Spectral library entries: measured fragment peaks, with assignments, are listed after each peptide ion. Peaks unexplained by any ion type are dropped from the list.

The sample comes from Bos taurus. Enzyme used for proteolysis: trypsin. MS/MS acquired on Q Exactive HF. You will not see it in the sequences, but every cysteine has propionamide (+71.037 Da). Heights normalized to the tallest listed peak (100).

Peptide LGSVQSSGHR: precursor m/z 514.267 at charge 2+
72.081;38 (Imm-V)
86.097;70 (Imm-L/I)
101.071;26 (Imm-Q)
143.118;17 (a(2))
159.113;35 (internal-SV-CO)
171.112;39 (b(2))
175.119;47 (y(1))
187.107;20 (internal-SV)
240.134;41 (b(3)-H2O)
258.145;49 (b(3))
327.159;15 (y(6)-H2O^2)
327.651;25 (y(6)-NH3^2)
336.164;21 (y(6)^2)
339.200;22 (b(4)-H2O)
420.210;17 (y(8)-H2O^2)
456.233;25 (y(4))
457.723;30 (y(9)^2)
505.255;22 (parent-H2O^2)
543.262;100 (y(5))
671.318;93 (y(6))
770.386;20 (y(7))
857.414;19 (y(8))
914.434;29 (y(9))
Confidence: 99%